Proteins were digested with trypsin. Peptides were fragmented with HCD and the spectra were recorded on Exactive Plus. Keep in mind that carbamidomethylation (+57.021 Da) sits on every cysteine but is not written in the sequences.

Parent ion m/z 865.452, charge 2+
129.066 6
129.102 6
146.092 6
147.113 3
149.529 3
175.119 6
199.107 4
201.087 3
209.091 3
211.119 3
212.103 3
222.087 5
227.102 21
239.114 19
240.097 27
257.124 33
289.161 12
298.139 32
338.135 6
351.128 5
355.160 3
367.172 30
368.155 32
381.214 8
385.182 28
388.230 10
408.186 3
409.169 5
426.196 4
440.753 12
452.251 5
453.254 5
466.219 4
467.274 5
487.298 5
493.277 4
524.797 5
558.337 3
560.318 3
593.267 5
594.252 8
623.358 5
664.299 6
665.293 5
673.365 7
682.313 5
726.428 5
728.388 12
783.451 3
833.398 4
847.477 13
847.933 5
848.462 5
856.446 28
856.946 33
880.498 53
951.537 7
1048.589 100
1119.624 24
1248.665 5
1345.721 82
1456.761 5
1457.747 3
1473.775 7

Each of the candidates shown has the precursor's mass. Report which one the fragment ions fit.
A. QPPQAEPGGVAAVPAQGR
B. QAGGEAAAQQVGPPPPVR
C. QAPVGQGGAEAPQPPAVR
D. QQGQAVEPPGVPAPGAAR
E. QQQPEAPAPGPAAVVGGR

E fits best.

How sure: high, 99%
Fragment matches: 175.119 [y1]; 199.107 [PE-CO internal]; 201.087 [EA internal]; 209.091 [PE-H2O internal]; 227.102 [PE internal]; 239.114 [b2-H2O]; 240.097 [b2-NH3]; 257.124 [b2]; 289.161 [y3]; 298.139 [PEA internal]; 355.160 [QPE internal]; 367.172 [b3-H2O]; 368.155 [b3-NH3]; 385.182 [b3]; 388.230 [y4]; 426.196 [QPEA internal]; 440.753 [y10++]; 487.298 [y5]; 493.277 [PGPAAV internal]; 524.797 [y12++]; 558.337 [y6]; 560.318 [y13++]; 593.267 [b5-H2O]; 594.252 [b5-NH3]; 664.299 [b6-H2O]; 665.293 [b6-NH3]; 673.365 [y15++]; 682.313 [b6]; 726.428 [y8]; 728.388 [y16-H2O++]; 783.451 [y9]; 856.446 [parent-H2O++]; 856.946 [parent-NH3++]; 880.498 [y10]; 951.537 [y11]; 1048.589 [y12]; 1119.624 [y13]; 1248.665 [y14]; 1345.721 [y15]; 1456.761 [y16-NH3]; 1473.775 [y16]